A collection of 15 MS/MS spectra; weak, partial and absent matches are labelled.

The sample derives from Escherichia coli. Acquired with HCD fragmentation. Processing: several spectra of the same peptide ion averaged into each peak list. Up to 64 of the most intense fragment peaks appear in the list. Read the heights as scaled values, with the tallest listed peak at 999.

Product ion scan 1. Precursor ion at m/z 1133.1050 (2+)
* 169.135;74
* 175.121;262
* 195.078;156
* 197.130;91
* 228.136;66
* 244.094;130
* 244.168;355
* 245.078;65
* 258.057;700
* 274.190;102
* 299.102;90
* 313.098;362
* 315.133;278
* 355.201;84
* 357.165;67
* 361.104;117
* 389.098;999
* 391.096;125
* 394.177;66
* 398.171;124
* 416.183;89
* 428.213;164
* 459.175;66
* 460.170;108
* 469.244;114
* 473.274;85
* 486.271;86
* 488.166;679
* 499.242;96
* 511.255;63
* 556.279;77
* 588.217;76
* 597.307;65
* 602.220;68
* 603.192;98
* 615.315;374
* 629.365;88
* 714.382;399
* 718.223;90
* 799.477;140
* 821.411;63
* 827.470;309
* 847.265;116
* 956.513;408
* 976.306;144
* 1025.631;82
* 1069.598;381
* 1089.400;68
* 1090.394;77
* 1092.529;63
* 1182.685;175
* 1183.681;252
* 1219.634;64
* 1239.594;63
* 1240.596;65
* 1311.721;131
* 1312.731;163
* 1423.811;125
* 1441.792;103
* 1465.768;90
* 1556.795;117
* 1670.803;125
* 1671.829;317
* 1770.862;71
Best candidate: (cm)-ADALAGWVNHFLLGLGVTQPK
Match confidence: 0.90
Bonds covered: 7 of 20
Protein match: UPF0149 protein YgfB (ygfB, P0A8C4)
Organism: Escherichia coli
Annotated peaks:
244.168 y2
473.274 y4
629.365 y6
799.477 y8
1025.631 y10
1423.811 y13
245.078 b2
1240.596 b11
355.201 y3-NH3

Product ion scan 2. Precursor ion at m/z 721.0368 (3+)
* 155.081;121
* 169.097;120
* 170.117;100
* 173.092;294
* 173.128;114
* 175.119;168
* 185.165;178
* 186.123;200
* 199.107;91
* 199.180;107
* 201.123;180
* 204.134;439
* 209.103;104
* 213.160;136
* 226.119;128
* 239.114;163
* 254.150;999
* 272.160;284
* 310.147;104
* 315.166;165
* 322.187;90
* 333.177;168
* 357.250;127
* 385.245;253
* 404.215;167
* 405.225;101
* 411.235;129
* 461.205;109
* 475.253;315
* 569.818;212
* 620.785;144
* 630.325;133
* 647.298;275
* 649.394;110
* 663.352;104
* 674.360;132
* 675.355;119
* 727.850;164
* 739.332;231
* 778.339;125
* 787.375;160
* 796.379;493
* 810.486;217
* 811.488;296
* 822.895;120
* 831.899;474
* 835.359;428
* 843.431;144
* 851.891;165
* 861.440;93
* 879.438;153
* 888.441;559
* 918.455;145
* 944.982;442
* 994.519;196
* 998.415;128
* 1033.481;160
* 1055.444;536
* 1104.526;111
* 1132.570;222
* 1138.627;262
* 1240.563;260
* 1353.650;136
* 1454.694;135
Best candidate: ATVILAHTIK(cm)GYGMGDAAEGK
Match confidence: 0.99
Bonds covered: 12 of 20
Protein match: Pyruvate dehydrogenase E1 component (aceE, P0AFG8)
Organism: Escherichia coli
Annotated peaks:
204.134 y2
333.177 y3
404.215 y4
475.253 y5
647.298 y7
778.339 y8
835.359 y9
998.415 y10
1055.444 y11
173.092 b2
272.160 b3
385.245 b4
879.438 b17²⁺
186.123 y2-H2O
315.166 y3-H2O
155.081 b2-H2O
254.150 b3-H2O
357.250 a4
310.147 AHT internal
322.187 LAH internal

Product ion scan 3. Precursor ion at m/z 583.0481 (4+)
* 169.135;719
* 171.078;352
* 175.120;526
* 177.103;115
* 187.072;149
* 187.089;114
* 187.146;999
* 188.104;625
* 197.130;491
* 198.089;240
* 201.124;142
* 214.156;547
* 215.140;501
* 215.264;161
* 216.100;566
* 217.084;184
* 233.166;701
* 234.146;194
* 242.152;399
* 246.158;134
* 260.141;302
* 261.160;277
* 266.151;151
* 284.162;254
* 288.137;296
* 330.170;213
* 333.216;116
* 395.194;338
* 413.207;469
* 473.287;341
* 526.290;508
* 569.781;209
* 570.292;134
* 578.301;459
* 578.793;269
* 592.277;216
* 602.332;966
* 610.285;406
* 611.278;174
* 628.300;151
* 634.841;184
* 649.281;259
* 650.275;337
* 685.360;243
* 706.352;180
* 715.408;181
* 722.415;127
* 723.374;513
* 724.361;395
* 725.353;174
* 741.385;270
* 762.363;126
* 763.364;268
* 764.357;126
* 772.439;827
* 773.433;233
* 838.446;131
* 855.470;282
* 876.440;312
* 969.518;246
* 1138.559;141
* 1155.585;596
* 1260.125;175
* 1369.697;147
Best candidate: NTPVSELIT(ac)LGENM(ox)GLENLAR
Match confidence: 0.99
Bonds covered: 9 of 20
Protein match: Transcription termination factor Rho (rho, P0AG30)
Organism: Escherichia coli
Annotated peaks:
175.120 y1
246.158 y2
473.287 y4
602.332 y5
715.408 y6
772.439 y7
216.100 b2
628.300 b6
741.385 b7
855.470 y8-CH4SO
969.518 y9-CH4SO
1155.585 y11-CH4SO
198.089 b2-H2O
395.194 b4-NH3
611.278 b6-NH3
723.374 b7-H2O
724.361 b7-NH3
188.104 a2
578.793 parent-NH3⁴⁺
266.151 PVS-H2O internal
284.162 PVS internal
330.170 SEL internal
413.207 PVSE internal
526.290 PVSEL internal
725.353 b7-NH3 M+1
773.433 y7 M+1

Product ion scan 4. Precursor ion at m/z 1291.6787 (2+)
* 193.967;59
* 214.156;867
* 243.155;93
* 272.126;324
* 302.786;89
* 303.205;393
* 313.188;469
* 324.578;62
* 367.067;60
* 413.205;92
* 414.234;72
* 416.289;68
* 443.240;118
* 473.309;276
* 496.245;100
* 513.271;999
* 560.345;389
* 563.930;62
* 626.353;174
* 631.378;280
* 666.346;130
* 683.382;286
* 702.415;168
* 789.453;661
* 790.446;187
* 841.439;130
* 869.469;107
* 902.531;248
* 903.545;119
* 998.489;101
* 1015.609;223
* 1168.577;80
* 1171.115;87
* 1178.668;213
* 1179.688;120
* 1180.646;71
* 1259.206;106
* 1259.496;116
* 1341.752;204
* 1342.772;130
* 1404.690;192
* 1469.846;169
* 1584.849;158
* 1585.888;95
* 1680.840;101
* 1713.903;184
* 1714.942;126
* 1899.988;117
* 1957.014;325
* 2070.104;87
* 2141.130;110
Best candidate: (cam)-AIAEALGWEDKYYLISAASGLGVK
Match confidence: 0.99
Bonds covered: 20 of 23
Protein match: GTPase ObgE/CgtA (obgE, P42641)
Organism: Escherichia coli
Annotated peaks:
303.205 y3
416.289 y4
473.309 y5
560.345 y6
631.378 y7
702.415 y8
789.453 y9
902.531 y10
1015.609 y11
1178.668 y12
1341.752 y13
1469.846 y14
1584.849 y15
1713.903 y16
1899.988 y17
1957.014 y18
2070.104 y19
2141.130 y20
1171.115 y22²⁺
313.188 b3
513.271 b5
626.353 b6
683.382 b7
869.469 b8
998.489 b9
1404.690 b12
1680.840 b14
214.156 a2
272.126 AEA internal
790.446 y9 M+1
903.545 y10 M+1
1179.688 y12 M+1
1342.772 y13 M+1

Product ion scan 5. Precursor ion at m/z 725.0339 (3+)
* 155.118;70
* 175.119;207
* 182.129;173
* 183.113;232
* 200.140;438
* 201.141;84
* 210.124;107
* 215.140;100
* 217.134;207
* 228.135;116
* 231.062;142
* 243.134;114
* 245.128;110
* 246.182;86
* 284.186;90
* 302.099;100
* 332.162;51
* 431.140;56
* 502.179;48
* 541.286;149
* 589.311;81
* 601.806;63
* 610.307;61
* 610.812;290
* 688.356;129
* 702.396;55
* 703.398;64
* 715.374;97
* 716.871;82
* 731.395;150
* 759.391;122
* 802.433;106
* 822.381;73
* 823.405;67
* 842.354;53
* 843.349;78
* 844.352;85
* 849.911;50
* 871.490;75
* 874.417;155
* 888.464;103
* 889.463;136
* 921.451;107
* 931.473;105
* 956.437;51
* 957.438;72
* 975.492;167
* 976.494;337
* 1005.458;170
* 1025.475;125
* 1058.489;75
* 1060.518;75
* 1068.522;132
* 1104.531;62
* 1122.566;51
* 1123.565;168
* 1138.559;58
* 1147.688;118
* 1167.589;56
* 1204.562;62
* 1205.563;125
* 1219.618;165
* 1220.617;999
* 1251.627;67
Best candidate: DDAEALKK(cm)ALEEAGAEVEVK
Match confidence: 0.90
Bonds covered: 9 of 19
Protein match: Large ribosomal subunit protein bL12 (rplL, P0A7K2)
Organism: Escherichia coli
Annotated peaks:
246.182 y2
731.395 y7
802.433 y8
931.473 y9
1060.518 y10
231.062 b2
302.099 b3
431.140 b4
502.179 b5

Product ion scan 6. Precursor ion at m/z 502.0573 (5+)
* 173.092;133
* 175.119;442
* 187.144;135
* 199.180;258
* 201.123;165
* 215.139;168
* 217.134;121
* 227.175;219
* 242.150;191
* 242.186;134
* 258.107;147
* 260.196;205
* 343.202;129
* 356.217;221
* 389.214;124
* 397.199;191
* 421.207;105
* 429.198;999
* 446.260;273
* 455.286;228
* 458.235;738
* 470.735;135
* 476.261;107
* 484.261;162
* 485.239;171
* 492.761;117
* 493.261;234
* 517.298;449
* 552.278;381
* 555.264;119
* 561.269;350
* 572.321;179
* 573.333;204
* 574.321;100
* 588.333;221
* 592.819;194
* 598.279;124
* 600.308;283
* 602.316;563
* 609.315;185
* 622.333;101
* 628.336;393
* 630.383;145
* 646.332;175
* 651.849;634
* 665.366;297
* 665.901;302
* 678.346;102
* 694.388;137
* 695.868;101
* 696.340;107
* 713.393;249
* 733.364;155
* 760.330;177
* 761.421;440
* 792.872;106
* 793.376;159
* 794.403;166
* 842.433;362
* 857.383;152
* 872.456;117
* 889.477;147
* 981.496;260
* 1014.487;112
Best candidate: ILEVLQEPDN(deam)HHVSAEDLYKR
Match confidence: 0.65
Also possible: ILEVLQ(deam)EPDNHHVSAEDLYKR (confidence 0.30)
Localization is not certain.
Protein match: Ferric uptake regulation protein (fur, P0A9A9)
Organism: Escherichia coli
Annotated peaks (top candidate):
175.119 y1
694.388 y5
981.496 y8
609.315 y10²⁺
792.872 y13²⁺
561.269 y14³⁺
227.175 b2
356.217 b3
455.286 b4
600.308 y10-H2O²⁺
199.180 a2
429.198 AEDL internal
793.376 y13²⁺ M+1

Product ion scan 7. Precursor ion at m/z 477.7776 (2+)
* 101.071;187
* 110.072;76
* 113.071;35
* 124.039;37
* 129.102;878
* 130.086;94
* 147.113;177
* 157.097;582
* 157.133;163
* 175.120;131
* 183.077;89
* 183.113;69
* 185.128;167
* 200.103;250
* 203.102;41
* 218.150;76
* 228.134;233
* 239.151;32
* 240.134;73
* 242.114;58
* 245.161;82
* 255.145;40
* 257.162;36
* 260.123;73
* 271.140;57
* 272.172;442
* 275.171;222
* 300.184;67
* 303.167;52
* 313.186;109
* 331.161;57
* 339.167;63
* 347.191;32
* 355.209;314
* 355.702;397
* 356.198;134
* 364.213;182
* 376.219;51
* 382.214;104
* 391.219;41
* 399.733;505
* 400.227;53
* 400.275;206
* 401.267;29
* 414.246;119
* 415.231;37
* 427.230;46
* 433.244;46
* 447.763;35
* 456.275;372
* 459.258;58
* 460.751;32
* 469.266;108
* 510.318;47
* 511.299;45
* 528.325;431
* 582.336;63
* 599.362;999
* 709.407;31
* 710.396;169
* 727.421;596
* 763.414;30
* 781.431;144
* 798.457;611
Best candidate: (carb)-LAQAQKPR
Match confidence: 0.99
Bonds covered: 6 of 7
Protein match: Carbonic anhydrase 2 (can, P61517)
Organism: Escherichia coli
Annotated peaks:
175.120 y1
272.172 y2
528.325 y4
599.362 y5
300.184 y5²⁺
727.421 y6
364.213 y6²⁺
798.457 y7
399.733 y7²⁺
157.097 b1
228.134 b2
427.230 b4
255.145 y2-NH3
510.318 y4-H2O
511.299 y4-NH3
582.336 y5-NH3
710.396 y6-NH3
355.702 y6-NH3²⁺
781.431 y7-NH3
391.219 y7-NH3²⁺
339.167 b3-NH3
763.414 b7-NH3
129.102 a1
469.266 parent-NH3²⁺
200.103 AQ internal
257.162 QK internal
271.140 AQA internal
101.071 imm(Q)
356.198 y6-NH3²⁺ M+1
400.227 y7²⁺ M+1

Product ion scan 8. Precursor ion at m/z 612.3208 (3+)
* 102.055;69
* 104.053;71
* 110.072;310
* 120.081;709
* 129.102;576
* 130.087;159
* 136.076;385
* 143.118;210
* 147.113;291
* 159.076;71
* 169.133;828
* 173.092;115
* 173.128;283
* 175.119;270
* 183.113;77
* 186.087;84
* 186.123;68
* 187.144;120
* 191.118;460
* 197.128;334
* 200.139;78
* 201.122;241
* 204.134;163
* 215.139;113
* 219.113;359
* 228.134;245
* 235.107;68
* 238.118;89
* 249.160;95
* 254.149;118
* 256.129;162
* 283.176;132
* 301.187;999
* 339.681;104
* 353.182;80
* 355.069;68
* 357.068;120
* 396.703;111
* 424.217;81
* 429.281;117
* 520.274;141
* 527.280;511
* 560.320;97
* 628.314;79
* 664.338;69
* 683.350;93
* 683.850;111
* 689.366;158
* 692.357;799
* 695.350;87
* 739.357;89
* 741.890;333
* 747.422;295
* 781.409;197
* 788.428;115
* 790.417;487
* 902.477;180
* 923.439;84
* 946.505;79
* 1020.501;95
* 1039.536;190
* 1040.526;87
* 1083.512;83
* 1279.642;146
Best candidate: (fo)-NIPVGSTVHNVEMKPGK
Match confidence: 0.99
Bonds covered: 12 of 16
Protein match: Large ribosomal subunit protein uL2 (rplB, P60422)
Organism: Escherichia coli
Annotated peaks:
147.113 y1
204.134 y2
301.187 y3
429.281 y4
560.320 y5
689.366 y6
788.428 y7
902.477 y8
1039.536 y9
520.274 y9²⁺
692.357 y13²⁺
741.890 y14²⁺
790.417 y15²⁺
527.280 y15³⁺
256.129 b2
353.182 b3
129.102 y1-H2O
130.087 y1-NH3
186.123 y2-H2O
283.176 y3-H2O
683.350 y13-H2O²⁺
781.409 y15-H2O²⁺
238.118 b2-H2O
228.134 a2
169.133 PV-CO internal
173.128 TV-CO internal
183.113 TV-H2O internal
197.128 PV internal
201.122 TV internal
254.149 PVG internal
102.055 imm(E)
104.053 imm(M)
110.072 imm(H)
683.850 y13-H2O²⁺ M+1
1040.526 y9 M+1

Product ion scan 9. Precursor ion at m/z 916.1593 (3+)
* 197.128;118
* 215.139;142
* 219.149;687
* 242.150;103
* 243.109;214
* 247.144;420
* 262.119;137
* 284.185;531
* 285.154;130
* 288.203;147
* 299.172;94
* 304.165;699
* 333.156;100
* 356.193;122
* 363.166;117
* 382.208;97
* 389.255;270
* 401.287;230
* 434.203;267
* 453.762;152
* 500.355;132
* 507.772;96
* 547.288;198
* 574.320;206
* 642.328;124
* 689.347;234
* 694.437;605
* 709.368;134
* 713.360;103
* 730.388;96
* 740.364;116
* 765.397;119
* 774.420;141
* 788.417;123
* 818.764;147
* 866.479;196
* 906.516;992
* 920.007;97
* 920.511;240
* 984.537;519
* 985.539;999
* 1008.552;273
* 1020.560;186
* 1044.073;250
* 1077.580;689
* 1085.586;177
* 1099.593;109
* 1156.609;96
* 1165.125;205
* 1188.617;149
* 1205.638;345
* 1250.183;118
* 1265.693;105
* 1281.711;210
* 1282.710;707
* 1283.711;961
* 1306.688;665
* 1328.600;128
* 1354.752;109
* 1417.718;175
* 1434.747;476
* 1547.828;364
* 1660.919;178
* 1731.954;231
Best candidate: FVGINQ(deam)AGQVALLQTQGNPDGHVILR
Match confidence: 0.75
Also possible: FVGIN(deam)QAGQVALLQTQGNPDGHVILR (confidence 0.20)
Localization is not certain.
Protein match: Phospho-2-dehydro-3-deoxyheptonate aldolase, Tyr-sensitive (aroF, P00888)
Organism: Escherichia coli
Annotated peaks (top candidate):
288.203 y2
401.287 y3
500.355 y4
694.437 y6
906.516 y8
453.762 y8²⁺
1020.560 y9
1077.580 y10
1205.638 y11
1306.688 y12
1434.747 y13
1547.828 y14
774.420 y14²⁺
1660.919 y15
1731.954 y16
866.479 y16²⁺
1008.552 y19²⁺
1044.073 y20²⁺
247.144 b2
304.165 b3
1188.617 y11-NH3
1417.718 y13-NH3
709.368 y13-NH3²⁺
1099.593 y21-H2O²⁺
1156.609 y22-H2O²⁺
642.328 b6-H2O
713.360 b7-H2O
219.149 a2
242.150 LQ internal
285.154 GIN internal
299.172 QVA internal
356.193 AGQV internal

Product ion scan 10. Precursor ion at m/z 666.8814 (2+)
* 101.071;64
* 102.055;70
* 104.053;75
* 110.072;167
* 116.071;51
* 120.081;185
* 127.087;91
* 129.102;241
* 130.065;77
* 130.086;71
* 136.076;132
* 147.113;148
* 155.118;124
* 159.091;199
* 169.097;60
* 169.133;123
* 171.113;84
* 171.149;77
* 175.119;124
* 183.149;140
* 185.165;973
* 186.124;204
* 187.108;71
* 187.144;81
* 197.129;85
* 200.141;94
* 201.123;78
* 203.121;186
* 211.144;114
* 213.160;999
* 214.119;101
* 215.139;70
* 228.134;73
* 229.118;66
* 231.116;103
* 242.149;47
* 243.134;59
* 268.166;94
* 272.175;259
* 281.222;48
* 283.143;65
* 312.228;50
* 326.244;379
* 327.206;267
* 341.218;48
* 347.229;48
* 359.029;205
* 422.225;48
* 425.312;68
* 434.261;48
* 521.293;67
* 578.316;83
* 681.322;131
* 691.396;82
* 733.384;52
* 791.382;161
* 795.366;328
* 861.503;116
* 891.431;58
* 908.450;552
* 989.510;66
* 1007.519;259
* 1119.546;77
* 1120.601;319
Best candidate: LVLVLNCGSSSLK
Match confidence: 0.99
Bonds covered: 10 of 12
Protein match: Acetate kinase (ackA, P0A6A3)
Organism: Escherichia coli
Annotated peaks:
147.113 y1
347.229 y3
434.261 y4
521.293 y5
578.316 y6
681.322 y7
795.366 y8
908.450 y9
1007.519 y10
1120.601 y11
213.160 b2
326.244 b3
425.312 b4
129.102 y1-H2O
130.086 y1-NH3
891.431 y9-NH3
989.510 y10-H2O
185.165 a2
200.141 LN-CO internal
201.123 SL internal
228.134 LN internal
312.228 VLV internal
327.206 VLN internal

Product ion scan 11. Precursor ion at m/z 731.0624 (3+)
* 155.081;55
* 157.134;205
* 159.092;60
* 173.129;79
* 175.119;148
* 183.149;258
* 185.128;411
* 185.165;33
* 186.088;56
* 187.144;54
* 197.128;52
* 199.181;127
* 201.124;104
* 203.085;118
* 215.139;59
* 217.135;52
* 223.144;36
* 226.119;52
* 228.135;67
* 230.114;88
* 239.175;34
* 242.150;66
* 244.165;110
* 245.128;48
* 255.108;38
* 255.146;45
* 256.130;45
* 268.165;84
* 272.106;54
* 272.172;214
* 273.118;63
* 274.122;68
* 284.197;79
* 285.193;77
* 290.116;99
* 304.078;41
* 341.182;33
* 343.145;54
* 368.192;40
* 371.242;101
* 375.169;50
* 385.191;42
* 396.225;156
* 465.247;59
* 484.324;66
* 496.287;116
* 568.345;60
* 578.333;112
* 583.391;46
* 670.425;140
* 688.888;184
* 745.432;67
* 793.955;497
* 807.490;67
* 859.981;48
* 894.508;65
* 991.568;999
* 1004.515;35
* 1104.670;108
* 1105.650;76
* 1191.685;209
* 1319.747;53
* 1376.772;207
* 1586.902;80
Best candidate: LAVCSMPIGQSLPSHSVIVPR
Match confidence: 0.99
Bonds covered: 16 of 20
Protein match: Beta sliding clamp (dnaN, P0A988)
Organism: Escherichia coli
Annotated peaks:
175.119 y1
272.172 y2
371.242 y3
484.324 y4
583.391 y5
670.425 y6
807.490 y7
894.508 y8
991.568 y9
496.287 y9²⁺
1191.685 y11
1319.747 y12
1376.772 y13
688.888 y13²⁺
745.432 y14²⁺
1586.902 y15
793.955 y15²⁺
185.128 b2
284.197 b3
255.146 y2-NH3
157.134 a2
173.129 SL-CO internal
186.088 GQ internal
197.128 VP internal
201.124 SL internal
203.085 VC internal
255.108 GQS-H2O internal
268.165 PIG internal
272.106 VCS-H2O internal
273.118 GQS internal
274.122 AVC internal
290.116 VCS internal
396.225 PIGQ internal

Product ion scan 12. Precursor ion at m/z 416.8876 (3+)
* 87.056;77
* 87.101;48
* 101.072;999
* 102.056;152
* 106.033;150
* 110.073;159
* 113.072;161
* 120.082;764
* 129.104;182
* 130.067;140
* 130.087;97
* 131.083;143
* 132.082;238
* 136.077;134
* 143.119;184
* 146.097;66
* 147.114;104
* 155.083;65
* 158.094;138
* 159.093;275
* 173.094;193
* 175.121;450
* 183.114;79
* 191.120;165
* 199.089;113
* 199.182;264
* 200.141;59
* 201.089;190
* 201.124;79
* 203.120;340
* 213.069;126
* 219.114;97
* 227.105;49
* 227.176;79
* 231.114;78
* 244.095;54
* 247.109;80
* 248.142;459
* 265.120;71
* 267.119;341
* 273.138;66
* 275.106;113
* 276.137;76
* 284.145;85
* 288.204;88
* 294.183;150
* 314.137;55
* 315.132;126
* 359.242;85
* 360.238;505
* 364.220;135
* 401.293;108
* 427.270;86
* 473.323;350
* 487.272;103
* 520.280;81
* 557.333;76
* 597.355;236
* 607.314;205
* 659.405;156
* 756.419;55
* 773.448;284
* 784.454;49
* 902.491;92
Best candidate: (cam)-AFAENWLGKR
Match confidence: 0.99
Bonds covered: 7 of 9
Protein match: Succinate--CoA ligase [ADP-forming] subunit beta (sucC, P0A836)
Organism: Escherichia coli
Annotated peaks:
175.121 y1
360.238 y3
473.323 y4
659.405 y5
773.448 y6
902.491 y7
487.272 y8²⁺
276.137 b2
158.094 y1-NH3
756.419 y6-NH3
101.072 a1
248.142 a2
173.094 AE-CO internal
191.120 FA-CO internal
201.089 AE internal
219.114 FA internal
244.095 EN internal
315.132 AEN internal
87.056 imm(N)
102.056 imm(E)
120.082 imm(F)
159.093 imm(W)

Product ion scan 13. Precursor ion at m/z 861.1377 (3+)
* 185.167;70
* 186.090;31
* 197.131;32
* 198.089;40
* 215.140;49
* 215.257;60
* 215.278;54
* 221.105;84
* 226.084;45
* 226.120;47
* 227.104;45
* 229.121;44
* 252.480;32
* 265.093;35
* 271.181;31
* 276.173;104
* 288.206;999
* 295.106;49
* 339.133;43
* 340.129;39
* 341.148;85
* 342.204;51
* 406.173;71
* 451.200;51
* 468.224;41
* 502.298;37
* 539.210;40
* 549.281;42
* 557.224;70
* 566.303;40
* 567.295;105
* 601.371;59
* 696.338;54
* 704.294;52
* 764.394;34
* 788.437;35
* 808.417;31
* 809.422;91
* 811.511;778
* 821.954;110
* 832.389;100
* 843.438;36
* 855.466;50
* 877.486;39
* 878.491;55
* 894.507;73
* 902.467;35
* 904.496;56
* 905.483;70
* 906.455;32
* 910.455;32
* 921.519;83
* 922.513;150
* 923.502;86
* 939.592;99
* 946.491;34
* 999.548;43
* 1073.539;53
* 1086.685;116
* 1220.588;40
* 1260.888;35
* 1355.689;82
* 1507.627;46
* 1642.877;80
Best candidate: (cam)-QGNKVELLPENSEFKPIVVDLR
Match confidence: 0.80
Also possible: QGNK(cam)VELLPENSEFKPIVVDLR (confidence 0.10)
Localization is not certain.
Protein match: LexA repressor (lexA, P0A7C2)
Organism: Escherichia coli
Annotated peaks (top candidate):
288.206 y2
502.298 y4
601.371 y5
811.511 y7
939.592 y8
1086.685 y9
1642.877 y14
821.954 y14²⁺
878.491 y15²⁺
999.548 y17²⁺
186.090 b1
271.181 y2-NH3
764.394 y13-H2O²⁺
226.084 b2-NH3
339.133 b3-H2O
340.129 b3-NH3
468.224 b4-NH3
566.303 b5-H2O
567.295 b5-NH3
696.338 b6-NH3
808.417 b7-H2O
809.422 b7-NH3
921.519 b8-H2O
922.513 b8-NH3
855.466 parent-NH3³⁺
227.104 PE internal
229.121 VE internal
276.173 FK internal
341.148 PEN internal
342.204 VEL internal
557.224 PENSE internal
704.294 PENSEF internal
923.502 b8-NH3 M+1

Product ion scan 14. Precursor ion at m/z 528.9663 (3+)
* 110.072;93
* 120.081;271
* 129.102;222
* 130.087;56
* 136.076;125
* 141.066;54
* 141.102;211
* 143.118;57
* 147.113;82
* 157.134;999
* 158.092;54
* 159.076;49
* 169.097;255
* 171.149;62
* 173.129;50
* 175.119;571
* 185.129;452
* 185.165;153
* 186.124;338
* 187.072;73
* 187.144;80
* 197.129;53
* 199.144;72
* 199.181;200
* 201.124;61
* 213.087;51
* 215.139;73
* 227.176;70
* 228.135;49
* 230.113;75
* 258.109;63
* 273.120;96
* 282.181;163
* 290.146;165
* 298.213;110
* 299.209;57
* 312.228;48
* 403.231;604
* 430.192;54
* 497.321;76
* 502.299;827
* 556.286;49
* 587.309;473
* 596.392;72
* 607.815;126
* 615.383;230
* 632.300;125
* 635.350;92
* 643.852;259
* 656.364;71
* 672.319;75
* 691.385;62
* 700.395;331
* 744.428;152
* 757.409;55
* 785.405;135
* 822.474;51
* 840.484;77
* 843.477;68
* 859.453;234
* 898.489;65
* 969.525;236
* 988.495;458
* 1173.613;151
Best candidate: ALLLK(cm)EDEIVIDR
Match confidence: 0.99
Bonds covered: 10 of 12
Protein match: Phosphoenolpyruvate-protein phosphotransferase (ptsI, P08839)
Organism: Escherichia coli
Annotated peaks:
175.119 y1
290.146 y2
403.231 y3
502.299 y4
615.383 y5
744.428 y6
859.453 y7
988.495 y8
185.129 b2
298.213 b3
158.092 y1-NH3
273.120 y2-NH3
157.134 a2
199.181 LL-CO internal
227.176 LL internal

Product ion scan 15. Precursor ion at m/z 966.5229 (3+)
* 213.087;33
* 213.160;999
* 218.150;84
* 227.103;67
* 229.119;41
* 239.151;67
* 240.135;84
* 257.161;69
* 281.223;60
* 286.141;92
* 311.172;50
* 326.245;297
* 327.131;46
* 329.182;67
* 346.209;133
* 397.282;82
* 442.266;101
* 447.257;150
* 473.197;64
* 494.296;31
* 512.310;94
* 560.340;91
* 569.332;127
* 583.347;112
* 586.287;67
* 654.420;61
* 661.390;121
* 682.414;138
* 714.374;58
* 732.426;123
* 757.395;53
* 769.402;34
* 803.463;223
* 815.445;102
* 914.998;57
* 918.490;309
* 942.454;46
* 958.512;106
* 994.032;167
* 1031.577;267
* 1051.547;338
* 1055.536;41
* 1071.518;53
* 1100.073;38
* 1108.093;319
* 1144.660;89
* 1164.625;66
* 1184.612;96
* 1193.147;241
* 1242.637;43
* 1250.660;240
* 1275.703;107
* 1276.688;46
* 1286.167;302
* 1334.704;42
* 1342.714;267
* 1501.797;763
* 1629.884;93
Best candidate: LVLADGLIDASAQ(deam)KPEMIIDAATLTGAAK
Match confidence: 0.99
Bonds covered: 19 of 28
Protein match: Peptidase B (pepB, P37095)
Organism: Escherichia coli
Annotated peaks:
218.150 y2
346.209 y4
447.257 y5
560.340 y6
661.390 y7
732.426 y8
803.463 y9
918.490 y10
1031.577 y11
1144.660 y12
1275.703 y13
1501.797 y15
1629.884 y16
815.445 y16²⁺
213.160 b2
326.245 b3
397.282 b4
512.310 b5
569.332 b6
682.414 b7
1276.688 b25²⁺
329.182 y4-NH3
1100.073 y22-NH3²⁺
1242.637 y25-NH3²⁺
1334.704 y27-NH3²⁺
494.296 b5-H2O
1250.660 b13-H2O
654.420 a7
227.103 PE internal
229.119 ID internal
286.141 DGL internal